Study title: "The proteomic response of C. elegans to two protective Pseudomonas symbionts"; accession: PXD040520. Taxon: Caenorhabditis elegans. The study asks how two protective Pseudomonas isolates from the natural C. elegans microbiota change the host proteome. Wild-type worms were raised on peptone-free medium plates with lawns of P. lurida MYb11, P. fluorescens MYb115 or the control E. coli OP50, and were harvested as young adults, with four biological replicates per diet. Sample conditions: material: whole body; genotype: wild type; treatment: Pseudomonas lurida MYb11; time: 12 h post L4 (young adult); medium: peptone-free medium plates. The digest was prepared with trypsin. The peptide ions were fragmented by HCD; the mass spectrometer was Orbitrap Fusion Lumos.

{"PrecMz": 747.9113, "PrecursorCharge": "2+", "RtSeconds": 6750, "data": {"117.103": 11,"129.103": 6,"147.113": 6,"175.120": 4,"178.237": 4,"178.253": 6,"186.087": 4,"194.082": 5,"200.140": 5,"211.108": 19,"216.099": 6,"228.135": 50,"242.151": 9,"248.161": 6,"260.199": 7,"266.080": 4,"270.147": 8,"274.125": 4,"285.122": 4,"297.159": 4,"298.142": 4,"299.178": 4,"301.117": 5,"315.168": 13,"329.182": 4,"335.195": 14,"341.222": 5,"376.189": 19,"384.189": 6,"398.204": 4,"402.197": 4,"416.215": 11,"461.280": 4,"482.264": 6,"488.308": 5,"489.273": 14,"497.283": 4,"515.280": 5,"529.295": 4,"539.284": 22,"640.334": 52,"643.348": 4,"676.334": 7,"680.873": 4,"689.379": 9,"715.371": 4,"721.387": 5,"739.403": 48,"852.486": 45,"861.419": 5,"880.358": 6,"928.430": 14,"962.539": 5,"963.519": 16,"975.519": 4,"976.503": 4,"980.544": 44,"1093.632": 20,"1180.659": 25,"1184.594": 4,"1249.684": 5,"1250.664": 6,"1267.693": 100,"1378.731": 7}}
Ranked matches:
* VQSSLQIVTGFSTK: near certain, 99%
PTMs: none
Formula: C66H111N17O22
Theoretical neutral mass: 1493.8090 Da
Mass error: -0.6 ppm
Explained intensity: 77%
Backbone bonds with an ion: 12 of 13
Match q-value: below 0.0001
Protein match: Protein irg-7 (irg-7, A0A131MBU3)
Measured neutral mass: 1493.808 Da
Order not fixed by the main ion series: V1-Q2
Ions assigned:
129.103: y(1)-H2O
147.113: y(1)
200.140: a(2)
211.108: b(2)-NH3
216.099: int QS
228.135: b(2)
242.151: int LQ
248.161: y(2)
297.159: b(3)-H2O
298.142: b(3)-NH3
315.168: b(3)
329.182: int SLQ
335.195: y(3)
341.222: int QIV
384.189: b(4)-H2O
402.197: b(4)
416.215: int QSSL
482.264: y(4)
515.280: b(5)
539.284: y(5)
640.334: y(6)
643.348: b(6)
689.379: y(13)-H2O^2
721.387: y(7)-H2O
739.403: y(7)
852.486: y(8)
962.539: y(9)-H2O
963.519: y(9)-NH3
980.544: y(9)
1093.632: y(10)
1180.659: y(11)
1249.684: y(12)-H2O
1250.664: y(12)-NH3
1267.693: y(12)
1378.731: y(13)-NH3